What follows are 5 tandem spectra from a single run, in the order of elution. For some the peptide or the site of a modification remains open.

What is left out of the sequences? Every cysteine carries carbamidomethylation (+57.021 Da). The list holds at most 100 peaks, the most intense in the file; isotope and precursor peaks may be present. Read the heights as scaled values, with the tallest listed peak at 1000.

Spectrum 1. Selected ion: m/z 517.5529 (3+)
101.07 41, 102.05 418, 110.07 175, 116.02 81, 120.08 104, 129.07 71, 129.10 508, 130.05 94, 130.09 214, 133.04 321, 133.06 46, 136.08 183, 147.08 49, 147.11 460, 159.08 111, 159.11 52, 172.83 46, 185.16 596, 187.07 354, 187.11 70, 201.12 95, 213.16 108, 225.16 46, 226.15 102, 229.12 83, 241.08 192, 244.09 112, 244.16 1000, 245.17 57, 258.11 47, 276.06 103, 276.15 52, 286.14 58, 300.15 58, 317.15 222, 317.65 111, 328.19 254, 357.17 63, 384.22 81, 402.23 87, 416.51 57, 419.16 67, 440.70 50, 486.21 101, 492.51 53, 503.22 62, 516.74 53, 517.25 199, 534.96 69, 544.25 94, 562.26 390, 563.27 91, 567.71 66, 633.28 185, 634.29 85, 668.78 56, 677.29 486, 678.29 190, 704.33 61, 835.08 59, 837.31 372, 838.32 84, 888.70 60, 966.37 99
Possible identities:
1) LVDAGEECDCGTPK (99%)
Mods: only the fixed ones
Precursor mass error: -1.3 ppm
Bonds covered: 9 of 13
Stretches of unproven order: L1-V2, A4-E6, G11-T12
Assignments:
| m/z | ion |
|---|---|
| 147.11 | y1 |
| 244.16 | y2 |
| 402.23 | y4 |
| 562.26 | y5 |
| 677.29 | y6 |
| 837.31 | y7 |
| 419.16 | y7++ |
| 966.37 | y8 |
| 213.16 | b2 |
| 328.19 | b3 |
| 129.10 | y1-H2O |
| 130.09 | y1-NH3 |
| 226.15 | y2-H2O |
| 384.22 | y4-H2O |
| 544.25 | y5-H2O |
| 567.71 | y10-H2O++ |
| 185.16 | a2 |
| 101.07 | AG-CO internal |
| 129.07 | AG internal |
| 159.08 | GT internal |
| 187.07 | DA internal |
| 244.09 | DAG internal |
| 258.11 | AGE internal |
| 276.06 | CD internal |
| 102.05 | imm. E |
| 133.04 | imm. C(cam) |
| 245.17 | y2 iso1 |
| 563.27 | y5 iso1 |
| 678.29 | y6 iso1 |
| 838.32 | y7 iso1 |

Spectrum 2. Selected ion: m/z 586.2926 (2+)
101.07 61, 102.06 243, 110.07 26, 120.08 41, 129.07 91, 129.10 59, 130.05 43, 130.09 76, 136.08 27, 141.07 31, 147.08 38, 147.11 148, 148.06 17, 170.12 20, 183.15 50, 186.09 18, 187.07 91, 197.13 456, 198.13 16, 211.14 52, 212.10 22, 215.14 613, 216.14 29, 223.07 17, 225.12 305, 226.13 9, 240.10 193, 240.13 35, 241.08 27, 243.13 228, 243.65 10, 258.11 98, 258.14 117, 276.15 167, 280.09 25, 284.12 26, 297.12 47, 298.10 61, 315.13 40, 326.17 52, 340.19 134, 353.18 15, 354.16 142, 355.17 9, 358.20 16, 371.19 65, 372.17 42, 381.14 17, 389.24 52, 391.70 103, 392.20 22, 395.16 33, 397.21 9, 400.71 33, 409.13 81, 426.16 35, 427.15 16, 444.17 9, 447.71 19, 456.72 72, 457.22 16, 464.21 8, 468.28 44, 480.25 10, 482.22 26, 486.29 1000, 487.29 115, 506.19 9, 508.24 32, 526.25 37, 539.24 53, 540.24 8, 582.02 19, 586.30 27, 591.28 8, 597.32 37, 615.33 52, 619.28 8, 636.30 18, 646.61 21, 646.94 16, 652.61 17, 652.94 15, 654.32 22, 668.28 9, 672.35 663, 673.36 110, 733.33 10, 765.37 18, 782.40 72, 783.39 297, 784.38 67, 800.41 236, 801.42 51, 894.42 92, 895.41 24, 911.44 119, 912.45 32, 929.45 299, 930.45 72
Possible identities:
1) ELEQGEPLEK (99%)
Mods: none
Precursor mass error: -5.3 ppm
Bonds covered: 8 of 9
Stretches of unproven order: E1-L2
Assignments:
| m/z | ion |
|---|---|
| 147.11 | y1 |
| 276.15 | y2 |
| 389.24 | y3 |
| 486.29 | y4 |
| 615.33 | y5 |
| 672.35 | y6 |
| 800.41 | y7 |
| 400.71 | y7++ |
| 929.45 | y8 |
| 243.13 | b2 |
| 372.17 | b3 |
| 129.10 | y1-H2O |
| 130.09 | y1-NH3 |
| 258.14 | y2-H2O |
| 468.28 | y4-H2O |
| 597.32 | y5-H2O |
| 782.40 | y7-H2O |
| 783.39 | y7-NH3 |
| 391.70 | y7-H2O++ |
| 911.44 | y8-H2O |
| 456.72 | y8-NH3++ |
| 225.12 | b2-H2O |
| 354.16 | b3-H2O |
| 482.22 | b4-H2O |
| 539.24 | b5-H2O |
| 668.28 | b6-H2O |
| 102.06 | a1 |
| 215.14 | a2 |
| 183.15 | PL-CO internal |
| 186.09 | QG internal |
| 187.07 | GE internal |
| 211.14 | PL internal |
| 240.10 | EQ-H2O internal |
| 258.11 | EQ internal |
| 284.12 | GEP internal |
| 297.12 | EQG-H2O internal |
| 315.13 | EQG internal |
| 340.19 | EPL internal |
| 353.18 | LEQ-H2O internal |
| 371.19 | LEQ internal |
| 397.21 | GEPL internal |
| 444.17 | EQGE internal |
| 101.07 | imm. Q |
| 216.14 | a2 iso1 |
| 226.13 | b2-H2O iso1 |
| 355.17 | b3-H2O iso1 |
| 392.20 | y7-H2O++ iso1 |
| 457.22 | y8-NH3++ iso1 |
| 487.29 | y4 iso1 |
| 673.36 | y6 iso1 |
| 784.38 | y7-NH3 iso1 |
| 801.42 | y7 iso1 |
| 912.45 | y8-H2O iso1 |
| 930.45 | y8 iso1 |

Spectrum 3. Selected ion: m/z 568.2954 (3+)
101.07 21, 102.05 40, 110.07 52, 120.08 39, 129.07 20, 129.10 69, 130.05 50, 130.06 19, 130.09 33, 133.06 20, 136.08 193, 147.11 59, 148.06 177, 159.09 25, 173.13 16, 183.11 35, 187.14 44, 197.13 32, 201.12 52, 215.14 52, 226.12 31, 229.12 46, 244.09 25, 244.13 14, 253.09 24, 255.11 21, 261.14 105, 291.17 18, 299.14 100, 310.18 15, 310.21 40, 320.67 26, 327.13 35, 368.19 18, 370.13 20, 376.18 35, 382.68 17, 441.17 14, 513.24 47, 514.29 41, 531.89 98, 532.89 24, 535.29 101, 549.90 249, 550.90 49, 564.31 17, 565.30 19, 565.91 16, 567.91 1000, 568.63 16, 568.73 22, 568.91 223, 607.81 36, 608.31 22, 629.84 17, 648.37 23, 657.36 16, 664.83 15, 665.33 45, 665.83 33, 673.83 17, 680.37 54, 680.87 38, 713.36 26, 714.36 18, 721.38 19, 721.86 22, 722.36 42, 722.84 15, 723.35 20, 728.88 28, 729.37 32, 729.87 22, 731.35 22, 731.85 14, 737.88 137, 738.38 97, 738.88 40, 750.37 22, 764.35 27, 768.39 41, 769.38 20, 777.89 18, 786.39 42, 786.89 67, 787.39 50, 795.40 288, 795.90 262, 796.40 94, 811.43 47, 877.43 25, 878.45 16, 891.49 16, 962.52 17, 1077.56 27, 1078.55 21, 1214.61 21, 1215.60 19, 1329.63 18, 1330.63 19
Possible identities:
1) IDDTIRYLSLHDNK (99%)
Mods: none
Precursor mass error: -2.5 ppm
Bonds covered: 11 of 13
Stretches of unproven order: I5-Y7
Assignments:
| m/z | ion |
|---|---|
| 147.11 | y1 |
| 376.18 | y3 |
| 513.24 | y4 |
| 713.36 | y6 |
| 629.84 | y10++ |
| 680.37 | y11++ |
| 737.88 | y12++ |
| 795.40 | y13++ |
| 229.12 | b2 |
| 877.43 | b7 |
| 1077.56 | b9 |
| 721.86 | b12++ |
| 129.10 | y1-H2O |
| 130.09 | y1-NH3 |
| 244.13 | y2-NH3 |
| 728.88 | y12-H2O++ |
| 729.37 | y12-NH3++ |
| 786.39 | y13-H2O++ |
| 786.89 | y13-NH3++ |
| 201.12 | a2 |
| 110.07 | imm. H |
| 136.08 | imm. Y |
| 680.87 | y11++ iso1 |
| 714.36 | y6 iso1 |
| 738.38 | y12++ iso1 |
| 738.88 | y12++ iso2 |
| 787.39 | y13-NH3++ iso1 |
| 795.90 | y13++ iso1 |
| 796.40 | y13++ iso2 |

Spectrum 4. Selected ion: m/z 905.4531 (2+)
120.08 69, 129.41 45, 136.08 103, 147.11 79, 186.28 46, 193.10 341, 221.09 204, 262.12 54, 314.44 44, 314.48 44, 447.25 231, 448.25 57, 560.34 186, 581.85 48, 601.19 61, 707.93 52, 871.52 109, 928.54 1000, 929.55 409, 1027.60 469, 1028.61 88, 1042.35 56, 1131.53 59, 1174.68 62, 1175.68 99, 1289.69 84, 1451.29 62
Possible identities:
1) GYEN(deam)GNFVGPTIISNVK (75%)
2) GYENGN(deam)FVGPTIISNVK (25%)
Same sequence; the site is what is uncertain.
Assignments for the leading candidate:
| m/z | ion |
|---|---|
| 147.11 | y1 |
| 447.25 | y4 |
| 560.34 | y5 |
| 871.52 | y8 |
| 928.54 | y9 |
| 1027.60 | y10 |
| 1174.68 | y11 |
| 221.09 | b2 |
| 193.10 | a2 |
| 262.12 | NF internal |
| 120.08 | imm. F |
| 136.08 | imm. Y |
| 448.25 | y4 iso1 |
| 929.55 | y9 iso1 |
| 1028.61 | y10 iso1 |

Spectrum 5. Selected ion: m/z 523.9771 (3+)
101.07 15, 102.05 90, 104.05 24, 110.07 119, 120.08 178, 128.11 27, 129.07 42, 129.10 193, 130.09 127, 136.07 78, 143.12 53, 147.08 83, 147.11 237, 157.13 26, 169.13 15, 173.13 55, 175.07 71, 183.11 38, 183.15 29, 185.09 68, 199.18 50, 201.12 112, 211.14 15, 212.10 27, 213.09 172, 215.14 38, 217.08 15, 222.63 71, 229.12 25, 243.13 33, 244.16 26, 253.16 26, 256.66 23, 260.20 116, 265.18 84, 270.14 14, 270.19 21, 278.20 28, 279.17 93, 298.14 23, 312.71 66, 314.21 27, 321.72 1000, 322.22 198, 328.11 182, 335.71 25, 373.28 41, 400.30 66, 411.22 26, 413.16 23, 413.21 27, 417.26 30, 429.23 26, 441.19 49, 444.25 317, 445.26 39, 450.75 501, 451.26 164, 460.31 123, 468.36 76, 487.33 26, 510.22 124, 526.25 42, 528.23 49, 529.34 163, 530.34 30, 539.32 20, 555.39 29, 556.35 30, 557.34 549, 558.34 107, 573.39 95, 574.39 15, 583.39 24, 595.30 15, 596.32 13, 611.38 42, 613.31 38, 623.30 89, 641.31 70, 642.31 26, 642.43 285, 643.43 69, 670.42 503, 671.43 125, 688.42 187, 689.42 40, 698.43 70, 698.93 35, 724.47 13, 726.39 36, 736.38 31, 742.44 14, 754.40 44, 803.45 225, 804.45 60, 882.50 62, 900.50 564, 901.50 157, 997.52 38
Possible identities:
1) SSLRLIPDDLSLLK (99%)
Mods: none
Precursor mass error: -2.7 ppm
Bonds covered: 11 of 13
Stretches of unproven order: L3-R4
Assignments:
| m/z | ion |
|---|---|
| 147.11 | y1 |
| 260.20 | y2 |
| 373.28 | y3 |
| 460.31 | y4 |
| 573.39 | y5 |
| 688.42 | y6 |
| 803.45 | y7 |
| 900.50 | y8 |
| 450.75 | y8++ |
| 698.43 | y12++ |
| 175.07 | b2 |
| 444.25 | b4 |
| 222.63 | b4++ |
| 557.34 | b5 |
| 279.17 | b5++ |
| 670.42 | b6 |
| 335.71 | b6++ |
| 882.50 | b8 |
| 997.52 | b9 |
| 129.10 | y1-H2O |
| 130.09 | y1-NH3 |
| 270.14 | b3-H2O |
| 539.32 | b5-H2O |
| 147.08 | a2 |
| 529.34 | a5 |
| 642.43 | a6 |
| 173.13 | SL-CO internal |
| 183.11 | SL-H2O internal |
| 183.15 | IP-CO internal |
| 185.09 | PD-CO internal |
| 201.12 | SL internal |
| 211.14 | IP internal |
| 213.09 | PD internal |
| 229.12 | DL internal |
| 270.19 | LR internal |
| 314.21 | LSL internal |
| 328.11 | PDD internal |
| 429.23 | DLSL internal |
| 441.19 | IPDD internal |
| 528.23 | PDDLS internal |
| 641.31 | PDDLSL internal |
| 445.26 | b4 iso1 |
| 451.26 | y8++ iso1 |
| 530.34 | a5 iso1 |
| 558.34 | b5 iso1 |
| 642.31 | PDDLSL internal iso1 |
| 643.43 | a6 iso1 |
| 671.43 | b6 iso1 |
| 689.42 | y6 iso1 |
| 698.93 | y12++ iso1 |
| 804.45 | y7 iso1 |
| 901.50 | y8 iso1 |

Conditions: The sample originates from Homo sapiens. Proteomes of microdissected cells from formalin-fixed paraffin-embedded human colorectal normal mucosa, adenoma and cancer were compared. The design supports comparison of disease groups across patients, with several runs per patient sample. Conditions of this sample: material: colorectal tissue, microdissected cells (FFPE); clinical group: normal mucosa. The proteins were cleaved with trypsin. MS/MS fragmentation: HCD.